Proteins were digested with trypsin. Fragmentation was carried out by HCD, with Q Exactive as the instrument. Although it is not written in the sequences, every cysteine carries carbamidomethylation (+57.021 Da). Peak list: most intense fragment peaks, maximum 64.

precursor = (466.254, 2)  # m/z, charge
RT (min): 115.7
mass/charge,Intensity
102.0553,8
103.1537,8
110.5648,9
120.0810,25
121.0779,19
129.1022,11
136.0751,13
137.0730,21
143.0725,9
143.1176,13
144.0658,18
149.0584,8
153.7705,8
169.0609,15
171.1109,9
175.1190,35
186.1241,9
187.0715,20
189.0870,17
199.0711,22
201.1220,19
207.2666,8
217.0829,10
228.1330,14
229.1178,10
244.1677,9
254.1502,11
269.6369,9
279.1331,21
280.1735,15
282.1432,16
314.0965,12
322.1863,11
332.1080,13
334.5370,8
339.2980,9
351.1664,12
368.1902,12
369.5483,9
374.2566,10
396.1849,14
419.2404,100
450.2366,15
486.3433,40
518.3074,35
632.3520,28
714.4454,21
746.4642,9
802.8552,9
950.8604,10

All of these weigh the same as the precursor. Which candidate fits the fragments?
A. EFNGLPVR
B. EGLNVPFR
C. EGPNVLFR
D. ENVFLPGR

B, i.e. EGLNVPFR. Matches (b and y ions) = 1 for A, 6 for B, 3 for C and 1 for D.

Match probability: 99%
What each peak is: 102.0553: a1+; 120.0810: F immonium; 169.0609: b2-H2O+; 175.1190: y1+; 187.0715: b2+; 282.1432: b3-H2O+; 322.1863: y2+; 396.1849: b4-H2O+; 419.2404: y3+; 518.3074: y4+; 632.3520: y5+